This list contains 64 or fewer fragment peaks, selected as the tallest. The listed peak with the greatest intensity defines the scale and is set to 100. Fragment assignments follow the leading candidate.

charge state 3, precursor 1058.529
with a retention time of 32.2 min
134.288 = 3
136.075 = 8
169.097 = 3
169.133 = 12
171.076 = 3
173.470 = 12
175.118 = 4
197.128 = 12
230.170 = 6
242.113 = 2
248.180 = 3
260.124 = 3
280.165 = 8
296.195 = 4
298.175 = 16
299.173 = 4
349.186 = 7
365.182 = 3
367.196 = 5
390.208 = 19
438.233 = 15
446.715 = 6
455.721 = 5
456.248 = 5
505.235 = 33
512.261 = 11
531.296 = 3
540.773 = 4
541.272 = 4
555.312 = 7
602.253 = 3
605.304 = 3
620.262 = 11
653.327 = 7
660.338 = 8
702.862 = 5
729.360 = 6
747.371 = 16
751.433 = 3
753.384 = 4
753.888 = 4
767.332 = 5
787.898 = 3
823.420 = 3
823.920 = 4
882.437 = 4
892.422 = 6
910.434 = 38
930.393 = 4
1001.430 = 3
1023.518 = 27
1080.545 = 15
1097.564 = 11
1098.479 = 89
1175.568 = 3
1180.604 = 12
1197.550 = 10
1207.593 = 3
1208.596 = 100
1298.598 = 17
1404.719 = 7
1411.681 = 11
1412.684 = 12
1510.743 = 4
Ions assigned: 175.118 [y(1) +R]; 390.208 [y(3) +SQ]; 505.235 [y(4) +D]; 620.262 [y(5) +N[Deamidated]]; 767.332 [y(6) +F]; 930.393 [y(7) +Y]; 1001.430 [y(8) +A]; 1098.479 [y(9) +P]; 1197.550 [y(10) +V]; 1298.598 [y(11) +T]; 1411.681 [y(12) +I]; 1510.743 [y(13) +V]; 531.296 [b(3) +[TMT6plex]-ETA]; 660.338 [b(4) +E]; 747.371 [b(5) +S]; 910.434 [b(6) +Y]; 1023.518 [b(7) +L]; 1080.545 [b(8) +G]; 1208.596 [b(9) +Q]; 1404.719 [b(11) +PV]; 602.253 [y(5)-18]; 729.360 [b(5)-18]; 892.422 [b(6)-18]; 882.437 [a(6)]; 1180.604 [a(9)]; 169.097 [int(PA)]; 169.133 [int(PV-28)]; 197.128 [int(PV)]; 242.113 [int(TSA-18)]; 260.124 [int(TSA)]; 280.165 [int(PVT-18)]; 298.175 [int(PVT)]; 299.173 [int(LGQ)]; 555.312 [int(PVTSAV)]; 136.075 [immonium Y]; 230.170 [whole tag]; 1412.684 [y(12) iso1]
Matches:
1. [TMT6plex]-ETAESYLGQPVTSAVITVPAYFN[Deamidated]DSQR [very high, 99%]
Elemental formula: C138[13C]4H218N33[15N]O48 | Bonds covered: 20 of 26 | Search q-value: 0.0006 | Protein: Heat shock protein 70-like protein (CTHT_0007430, G0RYP6) | Neutral mass: 3172.565 Da | Order taken from the database: E1-A3, P10-V11, T12-A14, S25-Q26

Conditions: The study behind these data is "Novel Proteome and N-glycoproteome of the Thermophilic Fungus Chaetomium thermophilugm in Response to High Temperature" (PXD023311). The sample analysed here came from Thermochaetoides thermophila. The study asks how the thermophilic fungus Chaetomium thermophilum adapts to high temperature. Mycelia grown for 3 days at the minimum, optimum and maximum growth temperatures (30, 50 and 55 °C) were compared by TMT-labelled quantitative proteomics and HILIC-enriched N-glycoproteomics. Sample details: strain: CGMCC 3.17990; material: mycelium; medium: CCM medium; time: 3 days growth; temperature: 30, 50 and 55 °C mixed in one TMT set; fraction: 17. The proteins were cleaved with trypsin. Instrument used: Q Exactive Plus. Fragmentation used: HCD.